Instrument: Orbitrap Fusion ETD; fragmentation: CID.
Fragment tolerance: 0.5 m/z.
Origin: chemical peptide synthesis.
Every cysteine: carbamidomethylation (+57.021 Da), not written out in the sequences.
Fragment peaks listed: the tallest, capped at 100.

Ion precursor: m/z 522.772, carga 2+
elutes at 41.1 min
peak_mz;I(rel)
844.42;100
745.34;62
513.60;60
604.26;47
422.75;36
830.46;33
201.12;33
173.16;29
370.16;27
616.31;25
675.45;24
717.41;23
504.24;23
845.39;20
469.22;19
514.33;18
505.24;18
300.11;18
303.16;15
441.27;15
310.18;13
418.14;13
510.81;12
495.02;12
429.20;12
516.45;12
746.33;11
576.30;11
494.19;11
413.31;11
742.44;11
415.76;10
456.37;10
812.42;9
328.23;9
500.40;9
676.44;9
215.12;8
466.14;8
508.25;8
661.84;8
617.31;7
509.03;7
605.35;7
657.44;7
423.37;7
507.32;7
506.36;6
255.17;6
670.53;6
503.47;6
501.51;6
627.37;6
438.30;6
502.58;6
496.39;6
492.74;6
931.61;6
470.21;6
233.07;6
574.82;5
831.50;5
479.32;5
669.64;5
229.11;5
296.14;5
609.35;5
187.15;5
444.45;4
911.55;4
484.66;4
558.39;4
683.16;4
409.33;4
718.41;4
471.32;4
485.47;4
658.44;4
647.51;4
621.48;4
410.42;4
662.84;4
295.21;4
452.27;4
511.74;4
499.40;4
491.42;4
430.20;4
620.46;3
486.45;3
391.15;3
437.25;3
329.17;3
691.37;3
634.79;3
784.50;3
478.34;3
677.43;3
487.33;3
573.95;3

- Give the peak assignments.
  {"233.07": "y2", "370.16": "y3", "469.22": "y4", "616.31": "y5", "745.34": "y6", "844.42": "y7", "422.75": "y7++", "201.12": "b2", "300.11": "b3", "429.20": "b4", "576.30": "b5", "675.45": "b6", "812.42": "b7", "911.55": "b8", "456.37": "b8++", "215.12": "y2-H2O", "657.44": "b6-H2O", "173.16": "a2", "513.60": "p-H2O++", "430.20": "b4 iso1", "470.21": "y4 iso1", "617.31": "y5 iso1", "658.44": "b6-H2O iso1", "676.44": "b6 iso1", "746.33": "y6 iso1", "845.39": "y7 iso1"}

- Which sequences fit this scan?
  SLVEFVHVD
Confidence: 0.99

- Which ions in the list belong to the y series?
  y2, y3, y4, y5, y6 and y7.

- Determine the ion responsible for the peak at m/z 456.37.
  m/z 456.37 is identified as b8++, representing the first 8 residues (SLVEFVHV), charge 2+.